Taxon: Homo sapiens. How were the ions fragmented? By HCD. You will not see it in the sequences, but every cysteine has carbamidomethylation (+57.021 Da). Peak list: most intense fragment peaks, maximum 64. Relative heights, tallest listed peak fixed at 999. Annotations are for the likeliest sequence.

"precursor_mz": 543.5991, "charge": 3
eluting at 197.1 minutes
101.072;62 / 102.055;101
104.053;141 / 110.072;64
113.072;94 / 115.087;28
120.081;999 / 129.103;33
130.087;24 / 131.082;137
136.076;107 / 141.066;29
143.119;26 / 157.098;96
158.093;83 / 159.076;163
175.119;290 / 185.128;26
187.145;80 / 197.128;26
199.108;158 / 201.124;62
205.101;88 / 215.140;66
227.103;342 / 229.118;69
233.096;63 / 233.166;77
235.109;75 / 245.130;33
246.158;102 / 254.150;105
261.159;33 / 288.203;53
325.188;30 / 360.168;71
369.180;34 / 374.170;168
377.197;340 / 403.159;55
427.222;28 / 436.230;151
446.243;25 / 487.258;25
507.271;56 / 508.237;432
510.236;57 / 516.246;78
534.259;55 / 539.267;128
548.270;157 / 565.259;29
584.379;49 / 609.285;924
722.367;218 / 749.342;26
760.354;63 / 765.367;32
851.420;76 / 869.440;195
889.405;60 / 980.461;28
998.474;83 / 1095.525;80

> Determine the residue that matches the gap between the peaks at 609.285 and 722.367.
Observed difference: 113.082. Matching residue: leucine or isoleucine (L/I). Residue mass: 113.084.

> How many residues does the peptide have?
14 residues in total.

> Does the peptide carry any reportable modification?
Modifications to report: none.

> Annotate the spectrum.
175.119 = y1 | 246.158 = y2 | 377.197 = y3 | 508.237 = y4 | 609.285 = y5 | 722.367 = y6 | 869.440 = y7 | 998.474 = y8 | 1095.525 = y9 | 548.270 = y9^2 | 159.076 = b2 | 534.259 = b5 | 760.354 = b7 | 158.093 = y1-NH3 | 360.168 = y3-NH3 | 851.420 = y7-H2O | 980.461 = y8-H2O | 539.267 = y9-H2O^2 | 141.066 = b2-H2O | 254.150 = b3-H2O | 369.180 = b4-H2O | 516.246 = b5-H2O | 889.405 = b8-H2O | 131.082 = a2 | 187.145 = int(TI-CO) | 197.128 = int(TI-H2O) | 199.108 = int(PE-CO) | 201.124 = int(ID-CO) | 205.101 = int(TM-CO) | 215.140 = int(TI) | 227.103 = int(PE) | 229.118 = int(ID) | 233.096 = int(TM) | 233.166 = int(FL-CO) | 245.130 = int(FP) | 261.159 = int(FL) | 374.170 = int(FPE) | 487.258 = int(PEFL) | 102.055 = imm(E) | 104.053 = imm(M) | 120.081 = imm(F)

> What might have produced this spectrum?
1. GTIDFPEFLTMMAR, probability 99%

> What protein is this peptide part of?
Calmodulin-1 (CALM1, P0DP23), residues 62 to 75 (shared; other genes: 2).

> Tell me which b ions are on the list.
b2, b5 and b7.

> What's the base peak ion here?
m/z 120.081 is identified as imm(F), representing the immonium ion of phenylalanine.

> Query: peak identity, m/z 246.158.
Identity of m/z 246.158: y2 - the last 2 residues (AR), charge 1+.